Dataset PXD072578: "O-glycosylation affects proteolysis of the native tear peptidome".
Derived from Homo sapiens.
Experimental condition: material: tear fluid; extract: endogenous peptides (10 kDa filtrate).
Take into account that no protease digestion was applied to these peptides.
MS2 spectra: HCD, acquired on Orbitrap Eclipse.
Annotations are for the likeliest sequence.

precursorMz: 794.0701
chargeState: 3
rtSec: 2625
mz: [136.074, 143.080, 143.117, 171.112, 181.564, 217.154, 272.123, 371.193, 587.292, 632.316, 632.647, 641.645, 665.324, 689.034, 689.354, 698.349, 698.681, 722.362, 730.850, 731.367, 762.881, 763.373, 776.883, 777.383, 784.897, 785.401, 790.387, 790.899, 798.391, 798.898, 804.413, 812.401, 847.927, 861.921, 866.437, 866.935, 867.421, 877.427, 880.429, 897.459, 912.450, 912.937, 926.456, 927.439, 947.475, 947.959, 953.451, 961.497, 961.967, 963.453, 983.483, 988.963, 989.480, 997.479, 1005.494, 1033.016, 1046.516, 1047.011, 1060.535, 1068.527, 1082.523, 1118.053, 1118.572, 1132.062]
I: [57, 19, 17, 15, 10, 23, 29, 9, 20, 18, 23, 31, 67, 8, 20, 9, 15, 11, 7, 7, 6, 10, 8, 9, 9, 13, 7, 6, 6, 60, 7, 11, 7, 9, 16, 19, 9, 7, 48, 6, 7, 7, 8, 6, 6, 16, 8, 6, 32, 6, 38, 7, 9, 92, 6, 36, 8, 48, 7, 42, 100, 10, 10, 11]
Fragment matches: 136.074 imm Y, 143.080 b(2), 143.117 AV-CO internal, 171.112 AV internal, 217.154 y(2), 272.123 b(3), 371.193 b(4), 790.387 b(14)-NH3++, 798.898 b(14)++, 880.429 b(15)++, 953.451 b(16)-NH3++, 961.967 b(16)++, 988.963 b(17)-NH3++, 997.479 b(17)++, 1046.516 y(18)-NH3++, 1047.011 b(18)++, 1082.523 b(19)++, 1132.062 b(20)++
Plausible peptides:
1) AAEVYGTERQPRTHYYAVAVV - 99%
PTMs: none; Bond coverage: 10 of 20; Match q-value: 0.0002; Protein match: Lactotransferrin (LTF, P02788); Residues: 97-117; Protein's organism: Homo sapiens; Observed mass: 2379.188 Da; Residues whose order the peaks leave open: Y5-H14